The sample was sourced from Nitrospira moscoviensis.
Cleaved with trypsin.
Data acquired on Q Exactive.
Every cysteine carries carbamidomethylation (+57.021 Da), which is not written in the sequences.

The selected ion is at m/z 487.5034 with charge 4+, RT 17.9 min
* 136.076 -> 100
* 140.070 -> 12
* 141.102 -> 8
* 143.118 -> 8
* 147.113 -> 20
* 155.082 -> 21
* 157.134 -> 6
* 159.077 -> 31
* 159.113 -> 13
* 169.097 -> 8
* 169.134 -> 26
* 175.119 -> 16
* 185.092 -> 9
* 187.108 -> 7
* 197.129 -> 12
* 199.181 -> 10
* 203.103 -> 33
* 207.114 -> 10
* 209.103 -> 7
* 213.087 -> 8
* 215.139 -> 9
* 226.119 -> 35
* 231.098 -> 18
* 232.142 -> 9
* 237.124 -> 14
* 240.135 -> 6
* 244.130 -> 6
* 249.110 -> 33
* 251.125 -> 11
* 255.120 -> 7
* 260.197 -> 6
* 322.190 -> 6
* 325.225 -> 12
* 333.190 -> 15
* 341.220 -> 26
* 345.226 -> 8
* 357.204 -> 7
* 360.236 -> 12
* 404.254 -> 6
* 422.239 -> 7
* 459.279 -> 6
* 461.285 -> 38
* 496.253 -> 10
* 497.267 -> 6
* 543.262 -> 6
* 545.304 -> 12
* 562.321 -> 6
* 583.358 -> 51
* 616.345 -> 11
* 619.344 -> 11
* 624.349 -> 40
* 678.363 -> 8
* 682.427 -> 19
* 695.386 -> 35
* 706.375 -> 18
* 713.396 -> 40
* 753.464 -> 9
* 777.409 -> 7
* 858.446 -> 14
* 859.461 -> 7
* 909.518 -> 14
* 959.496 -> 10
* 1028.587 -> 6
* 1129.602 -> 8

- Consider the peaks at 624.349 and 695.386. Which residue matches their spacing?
  With a residue mass of 71.037, alanine (A) matches the gap of 71.037.

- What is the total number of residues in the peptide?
  The peptide has 18 residues.

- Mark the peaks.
  136.08,imm Y
147.11,y_1
159.08,b_2
360.24,y_3
461.29,y_4
624.35,y_5
678.36,y_6-NH3
695.39,y_6
858.45,y_7
959.50,y_8
1129.60,y_10

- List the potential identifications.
  SATESVDKGLTYAYTGRK
ID confidence: 0.99
Could also be: n/a

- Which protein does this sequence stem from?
  Large ribosomal subunit protein bL20 (rplT, A0A0K2G7B9), residues 34 to 51.